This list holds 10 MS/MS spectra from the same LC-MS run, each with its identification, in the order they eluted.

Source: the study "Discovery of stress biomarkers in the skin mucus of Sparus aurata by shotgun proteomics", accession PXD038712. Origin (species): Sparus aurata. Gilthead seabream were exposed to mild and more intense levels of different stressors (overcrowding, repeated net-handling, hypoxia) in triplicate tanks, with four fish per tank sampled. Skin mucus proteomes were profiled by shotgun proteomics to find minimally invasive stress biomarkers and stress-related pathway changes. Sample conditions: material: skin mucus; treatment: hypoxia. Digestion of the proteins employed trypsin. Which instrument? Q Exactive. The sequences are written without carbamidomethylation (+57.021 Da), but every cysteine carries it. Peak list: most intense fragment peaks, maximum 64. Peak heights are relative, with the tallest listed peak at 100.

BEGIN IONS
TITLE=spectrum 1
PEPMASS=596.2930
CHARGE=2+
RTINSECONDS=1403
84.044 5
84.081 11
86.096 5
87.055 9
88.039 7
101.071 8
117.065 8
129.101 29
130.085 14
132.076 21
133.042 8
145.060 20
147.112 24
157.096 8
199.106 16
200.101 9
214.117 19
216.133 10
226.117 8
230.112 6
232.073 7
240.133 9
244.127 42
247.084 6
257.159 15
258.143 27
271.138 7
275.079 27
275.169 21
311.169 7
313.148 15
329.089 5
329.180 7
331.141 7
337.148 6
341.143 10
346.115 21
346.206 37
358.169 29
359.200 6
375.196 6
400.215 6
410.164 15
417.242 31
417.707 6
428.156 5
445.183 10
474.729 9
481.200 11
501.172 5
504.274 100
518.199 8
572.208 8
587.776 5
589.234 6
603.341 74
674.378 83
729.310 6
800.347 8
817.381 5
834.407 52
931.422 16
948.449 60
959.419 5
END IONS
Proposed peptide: SGVNCAVSAAQK
ID confidence: 99%
PTMs: only the fixed ones
Explained intensity: 86%
Cleavages seen: 10 of 11
Protein match: Large ribosomal subunit protein uL6 (RPL9, A0A671TGX5)
Organism: Sparus aurata
Annotation: 84.044 is immonium Q-NH3, 84.081 is immonium K-NH3, 87.055 is immonium N, 101.071 is immonium Q, 117.065 is a2, 129.101 is y1-H2O, 130.085 is y1-NH3, 133.042 is immonium C(cam), 145.060 is b2, 147.112 is y1, 157.096 is internal GV, 200.101 is internal AQ, 214.117 is internal VN, 216.133 is a3, 226.117 is b3-H2O, 230.112 is internal SAA, 232.073 is internal CA, 244.127 is b3, 247.084 is internal NC-CO, 257.159 is y2-H2O, 258.143 is y2-NH3, 271.138 is internal GVN, 275.079 is internal NC, 275.169 is y2, 329.180 is y3-NH3, 331.141 is internal CAV, 341.143 is b4-NH3, 346.115 is internal NCA, 346.206 is y3, 358.169 is b4, 400.215 is y4-NH3, 417.242 is y4, 417.707 is y8^2, 445.183 is internal VNCA, 474.729 is y9^2, 501.172 is b5-NH3, 504.274 is y5, 518.199 is b5, 572.208 is b6-NH3, 587.776 is prec-NH3^2, 589.234 is b6, 603.341 is y6, 674.378 is y7, 817.381 is y8-NH3, 834.407 is y8, 931.422 is y9-NH3, 948.449 is y9

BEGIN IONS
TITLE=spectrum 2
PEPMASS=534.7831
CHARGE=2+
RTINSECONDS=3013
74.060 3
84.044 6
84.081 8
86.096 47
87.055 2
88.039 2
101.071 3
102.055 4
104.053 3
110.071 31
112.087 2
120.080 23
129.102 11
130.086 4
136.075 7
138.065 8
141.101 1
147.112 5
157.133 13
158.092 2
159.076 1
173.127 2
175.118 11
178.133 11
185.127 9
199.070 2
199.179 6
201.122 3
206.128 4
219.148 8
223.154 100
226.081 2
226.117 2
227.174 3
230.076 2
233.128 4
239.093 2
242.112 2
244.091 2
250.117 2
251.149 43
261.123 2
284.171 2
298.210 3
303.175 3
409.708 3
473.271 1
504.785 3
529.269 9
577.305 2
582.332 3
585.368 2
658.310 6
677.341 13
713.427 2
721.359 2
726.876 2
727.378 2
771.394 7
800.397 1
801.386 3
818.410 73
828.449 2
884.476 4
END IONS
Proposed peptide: HIPGSPFSAR
ID confidence: 90%
PTMs: none
Explained intensity: 62%
Cleavages seen: 4 of 9
Protein match: Filamin A (flna, A0A671TIY6)
Organism: Sparus aurata
Annotation: 86.096 is immonium L/I, 110.071 is immonium H, 112.087 is immonium R-NH3, 120.080 is immonium F, 158.092 is y1-NH3, 159.076 is internal SA, 175.118 is y1, 223.154 is a2, 242.112 is internal PGS, 251.149 is b2, 409.708 is y8^2, 577.305 is y5, 721.359 is y7, 800.397 is y8-H2O, 801.386 is y8-NH3, 818.410 is y8

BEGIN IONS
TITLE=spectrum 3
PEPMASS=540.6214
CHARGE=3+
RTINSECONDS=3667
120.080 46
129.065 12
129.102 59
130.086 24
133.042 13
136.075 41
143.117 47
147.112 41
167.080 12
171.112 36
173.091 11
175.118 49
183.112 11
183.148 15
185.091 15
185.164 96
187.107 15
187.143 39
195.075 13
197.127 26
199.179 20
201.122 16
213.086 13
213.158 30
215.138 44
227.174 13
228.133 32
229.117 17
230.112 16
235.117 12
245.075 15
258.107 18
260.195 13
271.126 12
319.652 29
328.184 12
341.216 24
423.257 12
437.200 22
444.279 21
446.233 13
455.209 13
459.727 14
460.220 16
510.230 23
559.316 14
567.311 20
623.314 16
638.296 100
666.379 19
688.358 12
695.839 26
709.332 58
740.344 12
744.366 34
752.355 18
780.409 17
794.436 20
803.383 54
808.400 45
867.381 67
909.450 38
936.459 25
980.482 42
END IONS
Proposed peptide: QELTLVQVAPHNDR
ID confidence: 99%
PTMs: none
Explained intensity: 28%
Cleavages seen: 7 of 13
Protein match: Vitellogenin domain-containing protein (apobb.1, A0A671W882)
Organism: Sparus aurata
Annotation: 175.118 is y1, 230.112 is a2, 258.107 is b2, 271.126 is y4^2, 319.652 is y5^2, 341.216 is internal LVQ, 455.209 is b4-NH3, 459.727 is y8-H2O^2, 460.220 is y8-NH3^2, 567.311 is b5-H2O, 638.296 is y5, 666.379 is b6-H2O, 709.332 is y6, 794.436 is b7-H2O, 808.400 is y7, 936.459 is y8
Probably mixed in: VLDELTM(+15.99)SR, charge 2, m/z 540.28; its peaks: 213.158 is b2, 328.184 is b3, 510.230 is y4, 623.314 is y5, 752.355 is y6, 867.381 is y7

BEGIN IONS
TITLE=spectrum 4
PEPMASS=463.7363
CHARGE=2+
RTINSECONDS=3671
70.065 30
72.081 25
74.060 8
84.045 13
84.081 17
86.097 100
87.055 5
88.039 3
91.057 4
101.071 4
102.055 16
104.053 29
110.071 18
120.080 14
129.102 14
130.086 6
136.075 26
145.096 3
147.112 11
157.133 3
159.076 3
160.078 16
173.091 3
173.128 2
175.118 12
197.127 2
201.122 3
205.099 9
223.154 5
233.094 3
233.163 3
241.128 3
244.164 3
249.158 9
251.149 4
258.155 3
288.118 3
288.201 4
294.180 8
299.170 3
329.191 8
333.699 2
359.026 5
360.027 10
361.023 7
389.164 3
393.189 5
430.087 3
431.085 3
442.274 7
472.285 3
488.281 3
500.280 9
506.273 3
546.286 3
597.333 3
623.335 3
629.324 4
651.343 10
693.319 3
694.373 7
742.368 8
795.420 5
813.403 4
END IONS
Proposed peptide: MTASEIFK
ID confidence: 98%
PTMs: none
Explained intensity: 47%
Cleavages seen: 5 of 7
Protein match: Myosin Ic, paralog b (MYO1C, A0A671Y6T2)
Organism: Sparus aurata
Annotation: 74.060 is immonium T, 84.045 is immonium E-H2O, 84.081 is immonium K-NH3, 86.097 is immonium L/I, 102.055 is immonium E, 104.053 is immonium M, 120.080 is immonium F, 129.102 is y1-H2O, 130.086 is y1-NH3, 147.112 is y1, 205.099 is a2, 233.094 is b2, 288.118 is internal ASE, 294.180 is y2, 389.164 is internal TASE, 623.335 is y5, 694.373 is y6, 795.420 is y7

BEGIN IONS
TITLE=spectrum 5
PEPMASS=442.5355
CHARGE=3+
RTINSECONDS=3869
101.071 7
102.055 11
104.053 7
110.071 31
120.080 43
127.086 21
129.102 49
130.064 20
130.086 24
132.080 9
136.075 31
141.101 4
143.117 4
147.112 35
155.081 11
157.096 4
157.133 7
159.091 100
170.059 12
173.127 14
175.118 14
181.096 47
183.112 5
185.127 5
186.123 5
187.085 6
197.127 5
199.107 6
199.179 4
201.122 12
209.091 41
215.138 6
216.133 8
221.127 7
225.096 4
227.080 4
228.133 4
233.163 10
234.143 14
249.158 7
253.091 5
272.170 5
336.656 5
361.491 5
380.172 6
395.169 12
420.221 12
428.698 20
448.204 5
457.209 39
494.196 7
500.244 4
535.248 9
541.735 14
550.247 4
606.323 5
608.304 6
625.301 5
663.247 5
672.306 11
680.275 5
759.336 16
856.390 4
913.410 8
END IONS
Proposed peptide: EPWGPSHDWSK
ID confidence: 99%
PTMs: none
Explained intensity: 60%
Cleavages seen: 9 of 10
Protein match: Carboxymethylenebutenolidase homolog (CMBL, A0A671XEN8)
Organism: Sparus aurata
Annotation: 102.055 is a1, 110.071 is immonium H, 127.086 is internal GP-CO, 129.102 is y1-H2O, 130.086 is y1-NH3, 147.112 is y1, 155.081 is internal GP, 159.091 is immonium W, 199.107 is a2, 209.091 is b2-H2O, 216.133 is y2-H2O, 225.096 is internal SH, 234.143 is y2, 253.091 is internal HD, 336.656 is y5^2, 380.172 is y6^2, 395.169 is b3-H2O, 420.221 is y3, 428.698 is y7^2, 448.204 is y8-H2O^2, 457.209 is y8^2, 535.248 is y4, 541.735 is y9-NH3^2, 550.247 is y9^2, 672.306 is y5, 759.336 is y6, 856.390 is y7, 913.410 is y8

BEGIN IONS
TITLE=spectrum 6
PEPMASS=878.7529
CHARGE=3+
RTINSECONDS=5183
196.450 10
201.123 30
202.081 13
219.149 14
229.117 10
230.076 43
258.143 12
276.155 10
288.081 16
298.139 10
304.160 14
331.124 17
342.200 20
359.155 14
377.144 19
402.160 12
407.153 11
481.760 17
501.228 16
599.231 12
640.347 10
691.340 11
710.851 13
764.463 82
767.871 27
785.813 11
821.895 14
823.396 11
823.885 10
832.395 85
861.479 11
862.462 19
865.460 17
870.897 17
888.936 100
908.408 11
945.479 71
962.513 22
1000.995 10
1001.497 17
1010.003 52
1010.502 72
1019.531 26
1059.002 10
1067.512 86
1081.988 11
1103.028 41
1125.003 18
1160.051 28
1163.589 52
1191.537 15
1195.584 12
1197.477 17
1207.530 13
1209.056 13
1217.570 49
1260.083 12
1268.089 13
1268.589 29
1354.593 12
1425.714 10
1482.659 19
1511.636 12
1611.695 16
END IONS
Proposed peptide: VTDNADELIENSSLTSQREEIDR
ID confidence: 99%
PTMs: none
Explained intensity: 56%
Cleavages seen: 11 of 22
Protein match: Kinectin 1 (KTN1, A0A671USX8)
Organism: Sparus aurata
Annotation: 201.123 is b2, 202.081 is internal NS, 229.117 is internal ID, 298.139 is b3-H2O, 331.124 is internal TDN, 402.160 is internal TDNA, 501.228 is b5, 599.231 is b6-NH3, 710.851 is y12^2, 767.871 is y13^2, 823.396 is y14-H2O^2, 823.885 is y14-NH3^2, 832.395 is y14^2, 888.936 is y15^2, 945.479 is y7, 1000.995 is y17-H2O^2, 1001.497 is y17-H2O^2 iso1, 1010.003 is y17^2, 1010.502 is y17^2 iso1, 1059.002 is y18-NH3^2, 1067.512 is y18^2, 1103.028 is y19^2, 1160.051 is y20^2, 1209.056 is y21-NH3^2, 1217.570 is y21^2, 1268.089 is y22^2, 1268.589 is y22^2 iso1
Probably mixed in: DNFWLTREEYQEK, charge 2, m/z 879.41; its peaks: 230.076 is b2, 276.155 is y2, 377.144 is b3, 1191.537 is b9, 1195.584 is y9, 1354.593 is b10, 1482.659 is b11, 1611.695 is b12

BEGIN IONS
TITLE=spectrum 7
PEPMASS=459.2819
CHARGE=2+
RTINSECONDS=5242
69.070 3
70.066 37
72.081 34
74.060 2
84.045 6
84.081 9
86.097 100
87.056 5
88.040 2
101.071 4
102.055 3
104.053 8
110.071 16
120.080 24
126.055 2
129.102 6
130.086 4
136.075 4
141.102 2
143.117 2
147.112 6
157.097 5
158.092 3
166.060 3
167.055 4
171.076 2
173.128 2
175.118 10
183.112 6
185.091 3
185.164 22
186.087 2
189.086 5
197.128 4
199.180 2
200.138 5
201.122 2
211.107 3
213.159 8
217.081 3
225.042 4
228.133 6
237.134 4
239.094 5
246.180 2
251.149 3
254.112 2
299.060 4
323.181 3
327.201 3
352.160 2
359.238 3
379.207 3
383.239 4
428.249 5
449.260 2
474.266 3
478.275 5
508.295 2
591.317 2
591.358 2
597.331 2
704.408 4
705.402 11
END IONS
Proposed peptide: VINIVGFR
ID confidence: 99%
PTMs: none
Explained intensity: 55%
Cleavages seen: 5 of 7
Protein match: Matrin 3-like 1.1 (matr3l1.2, A0A671UB95)
Organism: Sparus aurata
Annotation: 72.081 is immonium V, 86.097 is immonium L/I, 87.056 is immonium N, 120.080 is immonium F, 129.102 is internal VG-CO, 157.097 is internal VG, 158.092 is y1-NH3, 175.118 is y1, 185.164 is a2, 200.138 is internal IN-CO, 213.159 is b2, 228.133 is internal IN, 327.201 is b3, 379.207 is y3, 478.275 is y4, 591.358 is y5, 705.402 is y6

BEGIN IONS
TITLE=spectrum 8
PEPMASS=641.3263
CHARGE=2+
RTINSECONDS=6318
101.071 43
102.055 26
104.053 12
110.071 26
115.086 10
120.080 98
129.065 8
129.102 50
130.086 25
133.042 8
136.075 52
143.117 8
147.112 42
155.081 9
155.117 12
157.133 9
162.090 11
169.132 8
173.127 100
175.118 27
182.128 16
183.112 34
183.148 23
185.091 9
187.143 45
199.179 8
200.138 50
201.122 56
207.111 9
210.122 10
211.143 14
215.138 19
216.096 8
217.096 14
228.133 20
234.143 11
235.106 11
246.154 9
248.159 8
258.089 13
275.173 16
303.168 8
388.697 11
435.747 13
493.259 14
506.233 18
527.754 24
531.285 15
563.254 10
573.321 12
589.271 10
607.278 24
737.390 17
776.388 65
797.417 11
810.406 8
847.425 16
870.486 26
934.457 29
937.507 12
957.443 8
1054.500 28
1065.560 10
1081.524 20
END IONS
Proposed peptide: SLFSAPWSSTAK
ID confidence: 99%
PTMs: none
Explained intensity: 44%
Cleavages seen: 6 of 11
Protein match: Retinol dehydrogenase 12, like (rdh12l, A0A671WKX3)
Organism: Sparus aurata
Annotation: 120.080 is immonium F, 129.102 is y1-H2O, 130.086 is y1-NH3, 147.112 is y1, 173.127 is a2, 183.112 is b2-H2O, 200.138 is y2-H2O, 201.122 is b2, 388.697 is y7^2, 493.259 is y5, 776.388 is y7, 847.425 is y8, 934.457 is y9, 1081.524 is y10

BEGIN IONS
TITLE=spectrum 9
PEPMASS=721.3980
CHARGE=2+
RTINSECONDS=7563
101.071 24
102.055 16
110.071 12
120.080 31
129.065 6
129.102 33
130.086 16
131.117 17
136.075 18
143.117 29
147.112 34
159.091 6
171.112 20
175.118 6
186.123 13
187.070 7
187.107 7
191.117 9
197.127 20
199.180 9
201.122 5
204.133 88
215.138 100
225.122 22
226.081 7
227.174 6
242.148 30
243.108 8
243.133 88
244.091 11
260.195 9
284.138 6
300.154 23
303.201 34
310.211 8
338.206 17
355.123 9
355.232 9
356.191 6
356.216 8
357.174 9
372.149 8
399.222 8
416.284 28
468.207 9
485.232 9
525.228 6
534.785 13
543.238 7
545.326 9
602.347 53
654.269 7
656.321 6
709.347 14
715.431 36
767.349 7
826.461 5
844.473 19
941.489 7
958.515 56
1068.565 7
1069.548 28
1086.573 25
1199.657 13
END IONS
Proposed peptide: ELLQNELGELVGK
ID confidence: 99%
PTMs: none
Explained intensity: 83%
Cleavages seen: 11 of 12
Protein match: Protein S100 (LOC115578391, A0A671USG8)
Organism: Sparus aurata
Annotation: 101.071 is immonium Q, 102.055 is a1, 129.102 is y1-H2O, 130.086 is y1-NH3, 143.117 is internal LG-CO, 147.112 is y1, 171.112 is internal LG, 186.123 is y2-H2O, 187.070 is internal GE, 187.107 is y2-NH3, 199.180 is internal LL-CO, 204.133 is y2, 215.138 is a2, 225.122 is b2-H2O, 226.081 is internal NE-H2O, 227.174 is internal LL, 242.148 is internal LQ, 243.108 is internal QN, 243.133 is b2, 244.091 is internal NE, 300.154 is internal ELG, 303.201 is y3, 338.206 is b3-H2O, 355.232 is internal LLQ, 356.191 is internal LQN, 356.216 is b3, 357.174 is internal NEL, 372.149 is internal QNE, 399.222 is internal GELV, 416.284 is y4, 485.232 is internal LQNE, 534.785 is y10-H2O^2, 545.326 is y5, 602.347 is y6, 709.347 is b6-H2O, 715.431 is y7, 826.461 is y8-H2O, 844.473 is y8, 941.489 is y9-NH3, 958.515 is y9, 1068.565 is y10-H2O, 1069.548 is y10-NH3, 1086.573 is y10, 1199.657 is y11

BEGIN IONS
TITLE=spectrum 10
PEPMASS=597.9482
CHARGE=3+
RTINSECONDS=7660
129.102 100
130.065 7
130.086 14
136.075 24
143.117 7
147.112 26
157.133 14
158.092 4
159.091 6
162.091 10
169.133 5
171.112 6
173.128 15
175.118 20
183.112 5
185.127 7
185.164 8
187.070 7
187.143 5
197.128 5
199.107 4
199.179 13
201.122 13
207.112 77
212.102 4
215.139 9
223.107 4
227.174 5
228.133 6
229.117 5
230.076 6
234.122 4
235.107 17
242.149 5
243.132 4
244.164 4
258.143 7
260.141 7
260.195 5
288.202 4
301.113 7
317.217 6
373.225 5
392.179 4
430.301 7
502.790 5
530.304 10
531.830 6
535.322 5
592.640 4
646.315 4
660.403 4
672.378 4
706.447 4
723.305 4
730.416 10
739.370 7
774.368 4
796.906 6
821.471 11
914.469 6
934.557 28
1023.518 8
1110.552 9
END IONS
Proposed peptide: SFADNFSSYTHFLQK
ID confidence: 90%
PTMs: none
Explained intensity: 44%
Cleavages seen: 6 of 14
Protein match: Protein phosphatase 1 regulatory subunit 21 (PPP1R21, A0A671YQL8)
Organism: Sparus aurata
Annotation: 129.102 is y1-H2O, 130.086 is y1-NH3, 136.075 is immonium Y, 147.112 is y1, 207.112 is a2, 235.107 is b2, 258.143 is y2-NH3, 301.113 is internal ADN, 535.322 is y4, 672.378 is y5, 1023.518 is y8, 1110.552 is y9
Probably mixed in: MKLDYILGLK, charge 2, m/z 597.35; its peaks: 260.141 is b2, 260.195 is y2, 317.217 is y3, 373.225 is b3, 430.301 is y4, 706.447 is y6, 821.471 is y7, 934.557 is y8